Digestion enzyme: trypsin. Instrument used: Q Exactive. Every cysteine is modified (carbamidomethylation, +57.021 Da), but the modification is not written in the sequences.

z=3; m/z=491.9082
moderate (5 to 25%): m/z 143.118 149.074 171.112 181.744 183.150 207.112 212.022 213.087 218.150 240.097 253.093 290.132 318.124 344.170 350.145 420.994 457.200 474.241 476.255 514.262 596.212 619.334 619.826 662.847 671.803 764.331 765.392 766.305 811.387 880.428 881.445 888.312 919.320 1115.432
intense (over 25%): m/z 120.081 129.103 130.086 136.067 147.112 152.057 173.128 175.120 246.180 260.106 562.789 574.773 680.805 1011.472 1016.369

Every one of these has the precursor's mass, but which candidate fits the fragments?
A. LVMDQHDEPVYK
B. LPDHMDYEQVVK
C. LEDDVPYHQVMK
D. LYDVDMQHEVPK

B, which is LPDHMDYEQVVK. Looking at matched b and y ions, we get 2 for A, 7 for B, 2 for C and 2 for D.

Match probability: 0.99
Identified fragments: 147.112 is y1; 246.180 is y2; 173.128 is y3++; 880.428 is y7; 1011.472 is y8; 574.773 is y9++; 680.805 is y11++; 129.103 is y1-H2O; 130.086 is y1-NH3; 671.803 is y11-H2O++; 183.150 is a2; 350.145 is int(PDH); 596.212 is int(PDHMD)